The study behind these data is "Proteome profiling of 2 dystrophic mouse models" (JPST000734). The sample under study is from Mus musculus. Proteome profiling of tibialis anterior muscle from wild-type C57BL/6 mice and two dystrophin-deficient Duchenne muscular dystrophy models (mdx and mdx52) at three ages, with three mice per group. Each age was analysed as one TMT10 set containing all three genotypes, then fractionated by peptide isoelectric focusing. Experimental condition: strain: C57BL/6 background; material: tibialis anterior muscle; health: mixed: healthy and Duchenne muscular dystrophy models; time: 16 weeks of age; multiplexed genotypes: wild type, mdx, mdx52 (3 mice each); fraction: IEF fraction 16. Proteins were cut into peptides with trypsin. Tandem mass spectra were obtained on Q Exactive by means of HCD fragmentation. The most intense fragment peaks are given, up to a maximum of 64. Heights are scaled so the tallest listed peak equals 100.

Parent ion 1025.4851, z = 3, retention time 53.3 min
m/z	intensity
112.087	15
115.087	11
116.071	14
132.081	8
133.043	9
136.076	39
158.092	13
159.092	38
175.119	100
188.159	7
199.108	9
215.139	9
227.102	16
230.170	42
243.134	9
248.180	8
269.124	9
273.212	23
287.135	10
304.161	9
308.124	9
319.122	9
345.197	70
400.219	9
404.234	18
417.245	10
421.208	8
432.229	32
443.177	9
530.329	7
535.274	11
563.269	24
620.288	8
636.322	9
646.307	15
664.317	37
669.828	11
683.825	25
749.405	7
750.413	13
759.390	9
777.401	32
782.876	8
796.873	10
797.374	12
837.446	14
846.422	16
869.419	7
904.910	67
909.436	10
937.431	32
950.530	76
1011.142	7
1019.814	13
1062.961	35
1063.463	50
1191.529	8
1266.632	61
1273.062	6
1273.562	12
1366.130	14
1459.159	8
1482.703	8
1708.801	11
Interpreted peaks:
ion	m/z
imm. R-NH3	112.087
imm. C(cam)	133.043
imm. Y	136.076
y1-NH3	158.092
imm. W	159.092
y1	175.119
internal PE-CO	199.108
internal TL	215.139
internal PE	227.102
whole tag	230.170
internal IE	243.134
y2-NH3	287.135
y2	304.161
internal SGY	308.124
b1	345.197
y3-NH3	400.219
a2	404.234
y3	417.245
internal ISGY	421.208
b2	432.229
internal PETD	443.177
y4	530.329
a3	535.274
b3	563.269
a4	636.322
b4-H2O	646.307
b4	664.317
b9 2+	683.825
a5	749.405
y6	750.413
b5-H2O	759.390
b5	777.401
b11 2+	796.873
y15-H2O 2+	797.374
y7	837.446
b13 2+	904.910
a6	909.436
b6	937.431
y8	950.530
prec-NH3 3+	1019.814
b17 2+	1062.961
b17 2+ M+1	1063.463
b20 2+	1191.529
y12	1266.632
b21 2+	1273.062
b21 2+ M+1	1273.562
y14	1482.703
y16	1708.801
Possible peptides:
1. [+229.1629]-DSMTLC[+57.0215]WSRPETDGGSDISGYIIER 99%
PTMs: a TMT 6/10/11-plex tag on the N-terminus and carbamidomethylation on C6; Formula: C127[13C]4H205N34[15N]O46S2; Calculated mass: 3073.4324 Da; Error: +0.4 ppm; Share of listed intensity explained: 87%; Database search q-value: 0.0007; Source protein: Titin (Ttn, A2ASS6); Order taken from the database: W7-R9, P10-E11, T12-D13, G14-D17